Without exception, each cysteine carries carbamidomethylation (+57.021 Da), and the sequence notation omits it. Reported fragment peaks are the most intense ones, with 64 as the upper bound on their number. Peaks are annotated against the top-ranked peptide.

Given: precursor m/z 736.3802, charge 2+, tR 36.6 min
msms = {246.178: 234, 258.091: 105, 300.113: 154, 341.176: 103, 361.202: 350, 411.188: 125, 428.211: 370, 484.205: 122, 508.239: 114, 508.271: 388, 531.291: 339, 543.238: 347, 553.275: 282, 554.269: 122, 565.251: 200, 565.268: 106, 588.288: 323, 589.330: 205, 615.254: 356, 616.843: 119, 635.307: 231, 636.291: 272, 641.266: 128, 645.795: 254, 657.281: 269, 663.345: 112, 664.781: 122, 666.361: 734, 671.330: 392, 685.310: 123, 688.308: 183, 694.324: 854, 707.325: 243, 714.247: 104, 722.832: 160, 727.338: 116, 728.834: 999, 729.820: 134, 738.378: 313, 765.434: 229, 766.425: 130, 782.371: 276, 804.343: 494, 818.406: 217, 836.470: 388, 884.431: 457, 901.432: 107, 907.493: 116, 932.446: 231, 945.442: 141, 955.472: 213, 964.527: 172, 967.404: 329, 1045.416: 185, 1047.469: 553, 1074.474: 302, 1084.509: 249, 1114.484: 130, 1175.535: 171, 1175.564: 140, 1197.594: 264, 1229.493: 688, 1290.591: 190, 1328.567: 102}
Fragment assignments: y5 (553.275) | y6 (666.361) | y7 (765.434) | y8 (836.470) | y9 (907.493) | y10 (964.527) | y11^2 (531.291) | b4 (411.188) | b5 (508.239) | b6 (565.268) | b7 (636.291) | b8 (707.325)
Best hit: [-17.0265]-QELGPGAAVLGSPHR
Estimated probability: 99%
Mods: cyclisation to pyroglutamate on the N-terminus
Precursor error: -8.2 ppm
Precursor neutral mass: 1470.746 Da
Stretches of unproven order: Q1-G4, G11-R15
Likely interfering peptide: FKLEAPDADELPK, 2+, precursor 736.88. Ions: b5 (589.330) | y8 (884.431) | y9 (955.472) | y10 (1084.509) | y11 (1197.594)

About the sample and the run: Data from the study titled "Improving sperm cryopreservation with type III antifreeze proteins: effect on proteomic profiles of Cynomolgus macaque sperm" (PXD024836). Sample conditions: organism: Macaca fascicularis; material: sperm. Digest: trypsin. Which instrument? timsTOF Pro.